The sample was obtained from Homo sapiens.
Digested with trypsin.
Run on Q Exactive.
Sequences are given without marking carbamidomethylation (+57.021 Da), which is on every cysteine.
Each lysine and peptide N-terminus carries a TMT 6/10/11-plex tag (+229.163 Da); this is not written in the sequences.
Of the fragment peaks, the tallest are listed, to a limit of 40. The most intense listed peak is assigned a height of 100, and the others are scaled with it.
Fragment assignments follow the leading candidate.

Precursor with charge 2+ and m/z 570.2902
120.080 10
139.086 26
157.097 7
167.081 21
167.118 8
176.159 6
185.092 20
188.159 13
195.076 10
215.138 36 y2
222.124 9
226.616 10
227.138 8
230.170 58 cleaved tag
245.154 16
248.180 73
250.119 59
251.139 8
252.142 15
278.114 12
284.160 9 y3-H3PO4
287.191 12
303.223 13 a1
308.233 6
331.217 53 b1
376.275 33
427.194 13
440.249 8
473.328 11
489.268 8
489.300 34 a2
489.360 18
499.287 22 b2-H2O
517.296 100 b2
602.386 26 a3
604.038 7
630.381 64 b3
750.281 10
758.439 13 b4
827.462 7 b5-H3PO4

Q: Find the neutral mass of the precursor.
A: The m/z less the proton mass (1.00728), all multiplied by 2, is 1138.566 Da.

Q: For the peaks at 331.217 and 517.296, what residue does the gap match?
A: Observed difference: 186.079. Matching residue: tryptophan (W). Residue mass: 186.079.

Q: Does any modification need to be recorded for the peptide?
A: Yes, it has phosphorylation on S5.

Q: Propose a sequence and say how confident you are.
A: TWLQS(ph)PV
Match confidence: 0.99

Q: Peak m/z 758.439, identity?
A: m/z 758.439 represents b4, namely the first 4 residues (TWLQ), charge 1+.

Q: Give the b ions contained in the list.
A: b1, b2, b3 and b4.

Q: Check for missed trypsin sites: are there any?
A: There are none.

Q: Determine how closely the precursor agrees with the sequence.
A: The calculated value is m/z 570.2886, and the resulting error is +2.8 ppm.